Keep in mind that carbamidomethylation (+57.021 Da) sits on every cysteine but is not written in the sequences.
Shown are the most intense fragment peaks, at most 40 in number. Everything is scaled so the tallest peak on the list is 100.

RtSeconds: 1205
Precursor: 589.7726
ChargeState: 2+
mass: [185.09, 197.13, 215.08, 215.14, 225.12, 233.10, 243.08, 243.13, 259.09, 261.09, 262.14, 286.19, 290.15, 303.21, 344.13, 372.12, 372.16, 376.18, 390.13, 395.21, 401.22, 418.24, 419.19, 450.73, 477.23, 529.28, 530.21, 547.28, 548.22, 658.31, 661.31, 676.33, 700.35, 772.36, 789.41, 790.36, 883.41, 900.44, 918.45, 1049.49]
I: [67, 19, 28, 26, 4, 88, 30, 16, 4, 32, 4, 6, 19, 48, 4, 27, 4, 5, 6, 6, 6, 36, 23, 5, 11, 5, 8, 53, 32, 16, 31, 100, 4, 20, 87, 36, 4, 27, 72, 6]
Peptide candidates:
- EMELEEDRK (99%)
Calculated mass: 1177.5285 Da
Precursor mass error: +1.8 ppm
Protein's organism: Leishmania mexicana
Order not shown by the fragments: R8-K9
Ions assigned: internal EL-CO at 215.14, internal EL-H2O at 225.12, a2 at 233.10, b2-H2O at 243.08, internal EL at 243.13, internal EE at 259.09, b2 at 261.09, y2-NH3 at 286.19, y2 at 303.21, b3-H2O at 372.12, b3 at 390.13, y6^2 at 395.21, y3 at 418.24, y7-H2O^2 at 450.73, y4-H2O at 529.28, y4 at 547.28, y5-H2O at 658.31, y5 at 676.33, y6 at 789.41, y7-H2O at 900.44, y7 at 918.45, y8 at 1049.49

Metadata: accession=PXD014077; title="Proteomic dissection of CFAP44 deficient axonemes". Sample: Leishmania mexicana MHOM/GT/2001/U1103. Sample details: strain: MHOM/GT/2001/U1103 Cas9 T7; material: flagellar skeletons (axonemes) of promastigotes; genotype: parental (Cas9 T7); extract: detergent- and salt-insoluble flagellar skeleton fraction. Digestion was done with trypsin. Note that the data were acquired on Q Exactive with HCD fragmentation.